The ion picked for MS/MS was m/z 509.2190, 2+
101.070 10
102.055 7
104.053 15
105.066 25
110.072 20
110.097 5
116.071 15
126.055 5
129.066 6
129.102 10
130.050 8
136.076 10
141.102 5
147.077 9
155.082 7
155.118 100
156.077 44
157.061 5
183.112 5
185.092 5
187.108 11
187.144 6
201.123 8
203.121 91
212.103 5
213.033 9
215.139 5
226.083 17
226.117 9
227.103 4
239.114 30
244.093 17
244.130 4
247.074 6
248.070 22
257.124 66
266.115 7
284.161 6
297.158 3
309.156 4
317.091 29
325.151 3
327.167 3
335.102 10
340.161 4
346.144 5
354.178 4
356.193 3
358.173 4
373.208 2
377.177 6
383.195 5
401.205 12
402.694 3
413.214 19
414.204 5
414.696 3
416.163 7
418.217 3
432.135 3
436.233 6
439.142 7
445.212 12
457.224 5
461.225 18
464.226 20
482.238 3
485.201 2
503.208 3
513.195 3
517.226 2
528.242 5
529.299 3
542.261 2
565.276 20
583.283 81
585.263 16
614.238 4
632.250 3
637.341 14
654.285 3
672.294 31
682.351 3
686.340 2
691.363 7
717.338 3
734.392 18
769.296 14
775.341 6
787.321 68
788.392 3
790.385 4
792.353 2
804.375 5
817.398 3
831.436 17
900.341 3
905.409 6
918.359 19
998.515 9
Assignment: VMDSGDGVTH
Reliability: 0.99
Elemental formula: C40H64N12O17S; Mass error: +0.1 ppm; Cleavages seen: 9 of 9; Observed mass: 1016.423 Da; Residues whose order the peaks leave open: none
Ions assigned:
a(2) 203.121
y(8) 787.321
y(2) 257.124
y(1) 156.077
y(7) 672.294
y(2)-18 239.114
H immonium 110.072
y(9) 918.359
y(4) 413.214
y(6) 585.263
M immonium 104.053
b(3) 346.144
y(5) 528.242
y(7)-18 654.285
y(3) 356.193

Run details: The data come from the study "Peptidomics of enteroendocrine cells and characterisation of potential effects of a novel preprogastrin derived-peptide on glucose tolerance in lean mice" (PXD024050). The sample under study is from Mus musculus. No protease was used to prepare these peptides. Which instrument? Q Exactive.